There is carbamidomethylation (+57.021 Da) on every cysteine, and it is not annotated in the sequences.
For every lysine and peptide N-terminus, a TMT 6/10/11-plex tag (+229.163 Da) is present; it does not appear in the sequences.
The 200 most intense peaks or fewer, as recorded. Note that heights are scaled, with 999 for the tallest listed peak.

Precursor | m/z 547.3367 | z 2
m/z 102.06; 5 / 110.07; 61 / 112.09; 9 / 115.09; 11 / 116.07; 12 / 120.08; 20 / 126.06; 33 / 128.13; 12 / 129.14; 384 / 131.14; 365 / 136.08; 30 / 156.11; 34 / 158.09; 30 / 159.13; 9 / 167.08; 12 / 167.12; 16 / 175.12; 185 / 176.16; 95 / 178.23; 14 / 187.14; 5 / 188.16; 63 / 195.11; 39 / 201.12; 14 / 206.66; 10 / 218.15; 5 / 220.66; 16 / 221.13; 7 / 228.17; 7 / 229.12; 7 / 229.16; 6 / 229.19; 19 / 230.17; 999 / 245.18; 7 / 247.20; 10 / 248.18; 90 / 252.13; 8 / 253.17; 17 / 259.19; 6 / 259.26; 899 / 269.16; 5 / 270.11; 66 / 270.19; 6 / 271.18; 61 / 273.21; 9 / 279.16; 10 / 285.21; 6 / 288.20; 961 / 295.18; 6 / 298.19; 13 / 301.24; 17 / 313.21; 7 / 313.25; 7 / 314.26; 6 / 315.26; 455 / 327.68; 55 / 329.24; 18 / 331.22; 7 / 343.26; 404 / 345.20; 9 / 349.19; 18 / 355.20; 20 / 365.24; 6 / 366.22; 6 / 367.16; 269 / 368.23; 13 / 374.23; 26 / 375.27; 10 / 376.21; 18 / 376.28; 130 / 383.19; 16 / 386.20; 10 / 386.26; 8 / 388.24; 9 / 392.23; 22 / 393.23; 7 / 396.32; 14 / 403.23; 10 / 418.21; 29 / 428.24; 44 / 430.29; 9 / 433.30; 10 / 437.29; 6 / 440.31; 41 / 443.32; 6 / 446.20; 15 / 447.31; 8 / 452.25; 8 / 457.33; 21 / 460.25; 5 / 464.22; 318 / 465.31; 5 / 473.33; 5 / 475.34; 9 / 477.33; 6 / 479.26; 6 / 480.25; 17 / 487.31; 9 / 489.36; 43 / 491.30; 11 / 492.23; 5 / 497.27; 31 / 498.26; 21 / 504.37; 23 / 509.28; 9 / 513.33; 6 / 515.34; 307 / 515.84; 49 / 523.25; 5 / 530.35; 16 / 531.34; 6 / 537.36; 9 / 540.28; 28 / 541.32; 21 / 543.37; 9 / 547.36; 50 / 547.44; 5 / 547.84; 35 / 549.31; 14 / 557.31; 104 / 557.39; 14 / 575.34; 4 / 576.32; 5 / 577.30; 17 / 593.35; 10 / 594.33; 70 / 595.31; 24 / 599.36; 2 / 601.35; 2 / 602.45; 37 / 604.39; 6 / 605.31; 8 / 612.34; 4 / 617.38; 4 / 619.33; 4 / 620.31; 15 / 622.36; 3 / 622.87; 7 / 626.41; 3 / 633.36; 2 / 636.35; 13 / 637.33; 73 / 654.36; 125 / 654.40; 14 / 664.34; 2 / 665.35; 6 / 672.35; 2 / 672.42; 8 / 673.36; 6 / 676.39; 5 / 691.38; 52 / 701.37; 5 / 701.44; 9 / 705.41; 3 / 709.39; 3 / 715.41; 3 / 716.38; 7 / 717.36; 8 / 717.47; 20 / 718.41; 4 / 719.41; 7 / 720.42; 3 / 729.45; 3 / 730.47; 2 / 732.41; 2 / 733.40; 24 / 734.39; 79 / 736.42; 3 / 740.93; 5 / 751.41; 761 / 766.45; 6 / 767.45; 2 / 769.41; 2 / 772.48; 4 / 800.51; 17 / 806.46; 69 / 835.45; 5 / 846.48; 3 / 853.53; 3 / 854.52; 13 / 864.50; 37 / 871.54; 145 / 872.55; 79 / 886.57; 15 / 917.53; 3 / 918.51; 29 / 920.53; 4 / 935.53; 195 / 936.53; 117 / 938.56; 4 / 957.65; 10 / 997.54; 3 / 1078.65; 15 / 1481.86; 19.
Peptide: IPPPGDIR
Estimated probability: 90%
Formula: C47[13C]4H85N12[15N]O13
Mass error: +8.6 ppm
Cleavages seen: 7 of 7
Source protein: Gluconeogenesis factor (mgfK, O06974)
Residues: 52-59
Species: Bacillus subtilis
Neutral mass: 1092.659 Da
Residues the ladder does not order: none
What each peak is: 175.12 y1+; 288.20 y2+; 403.23 y3+; 460.25 y4+; 557.31 y5+; 279.16 y5++; 654.36 y6+; 327.68 y6++; 751.41 y7+; 376.21 y7++; 343.26 b1+; 440.31 b2+; 537.36 b3+; 806.46 b6+; 158.09 y1-NH3+; 270.19 y2-H2O+; 271.18 y2-NH3+; 386.20 y3-NH3+; 540.28 y5-NH3+; 636.35 y6-H2O+; 637.33 y6-NH3+; 733.40 y7-H2O+; 734.39 y7-NH3+; 315.26 a1+; 167.12 internal PP-CO; 195.11 internal PP; 201.12 internal DI-CO; 229.12 internal DI; 252.13 internal PPG; 270.11 internal PGD; 349.19 internal PPPG; 367.16 internal PPGD; 383.19 internal PGDI; 464.22 internal PPPGD; 480.25 internal PPGDI; 577.30 internal PPPGDI; 112.09 imm(R-NH3); 230.17 intact tag; 128.13 reporter; 129.14 reporter; 131.14 reporter

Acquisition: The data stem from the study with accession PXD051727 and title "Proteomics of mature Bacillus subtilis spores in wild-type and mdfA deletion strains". The sample originates from Bacillus subtilis PY79. Recorded for this sample: strain: PY79; material: mature spores; extract: high pH reversed-phase peptide fraction; fraction: 4. Digestion enzyme: trypsin. Measured on Orbitrap Fusion.